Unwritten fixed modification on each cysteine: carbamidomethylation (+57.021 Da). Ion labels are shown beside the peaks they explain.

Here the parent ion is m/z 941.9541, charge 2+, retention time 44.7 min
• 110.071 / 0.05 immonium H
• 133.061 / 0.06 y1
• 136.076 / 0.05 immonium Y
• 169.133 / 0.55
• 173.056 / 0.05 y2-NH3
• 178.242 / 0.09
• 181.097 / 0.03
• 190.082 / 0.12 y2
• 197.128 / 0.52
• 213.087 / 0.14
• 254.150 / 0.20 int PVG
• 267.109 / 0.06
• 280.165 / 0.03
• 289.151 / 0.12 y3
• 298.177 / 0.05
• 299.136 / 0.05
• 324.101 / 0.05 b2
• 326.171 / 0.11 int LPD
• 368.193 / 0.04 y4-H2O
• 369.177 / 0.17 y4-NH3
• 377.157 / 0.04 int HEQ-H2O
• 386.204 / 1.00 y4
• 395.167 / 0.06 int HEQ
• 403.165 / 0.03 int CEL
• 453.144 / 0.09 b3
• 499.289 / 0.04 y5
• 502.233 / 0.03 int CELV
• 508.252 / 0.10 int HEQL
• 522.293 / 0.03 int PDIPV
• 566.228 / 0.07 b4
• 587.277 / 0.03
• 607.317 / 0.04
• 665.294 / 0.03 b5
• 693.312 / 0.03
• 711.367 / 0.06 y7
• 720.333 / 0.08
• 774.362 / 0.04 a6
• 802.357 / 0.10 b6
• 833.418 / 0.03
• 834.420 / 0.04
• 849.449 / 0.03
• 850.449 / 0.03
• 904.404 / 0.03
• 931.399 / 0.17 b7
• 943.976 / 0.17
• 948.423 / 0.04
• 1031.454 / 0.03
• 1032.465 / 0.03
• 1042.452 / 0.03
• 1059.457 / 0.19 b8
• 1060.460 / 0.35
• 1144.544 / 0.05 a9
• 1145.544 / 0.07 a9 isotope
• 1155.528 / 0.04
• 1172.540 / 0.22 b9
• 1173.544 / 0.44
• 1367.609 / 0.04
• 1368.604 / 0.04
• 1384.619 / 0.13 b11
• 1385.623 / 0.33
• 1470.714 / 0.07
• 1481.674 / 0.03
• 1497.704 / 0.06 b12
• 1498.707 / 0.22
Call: YCELVHEQLPDIPVGN
Estimated confidence: 99%
Other possibilities: none in contention
PTMs: only the fixed ones; Mass error: +0.3 ppm; Cleavages seen: 13 of 15; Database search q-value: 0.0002; Observed mass: 1881.894 Da; Termini: one end was not made by the enzyme

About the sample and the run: The biological source of the sample is Prevotella intermedia ATCC 25611 = DSM 20706. Conditions of this sample: strain: ATCC 25611. Digestion was done with trypsin. Instrument: Orbitrap Fusion Lumos, HCD.